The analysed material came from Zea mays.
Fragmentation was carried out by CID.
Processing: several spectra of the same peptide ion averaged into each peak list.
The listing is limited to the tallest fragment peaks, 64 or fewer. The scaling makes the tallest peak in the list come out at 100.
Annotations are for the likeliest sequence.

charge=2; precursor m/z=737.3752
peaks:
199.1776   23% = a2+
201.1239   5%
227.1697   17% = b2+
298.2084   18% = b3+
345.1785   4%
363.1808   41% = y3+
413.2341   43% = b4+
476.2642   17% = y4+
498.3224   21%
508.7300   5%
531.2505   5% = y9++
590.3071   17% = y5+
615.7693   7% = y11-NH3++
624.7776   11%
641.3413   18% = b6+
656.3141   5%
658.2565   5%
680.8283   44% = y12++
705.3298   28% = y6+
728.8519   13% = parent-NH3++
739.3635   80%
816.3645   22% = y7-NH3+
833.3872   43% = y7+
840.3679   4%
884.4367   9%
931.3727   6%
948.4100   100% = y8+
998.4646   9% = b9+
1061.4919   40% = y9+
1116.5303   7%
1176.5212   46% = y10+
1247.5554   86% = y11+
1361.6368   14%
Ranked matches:
- ILADLDQDNITDK [99%]
Modified residues: none
Calculated mass: 1472.7359 Da
Share of listed intensity explained: 78%
Backbone bonds with an ion: 10 of 12
Protein: Phytochrome A (PHYA1, P19862)
Location: 949-961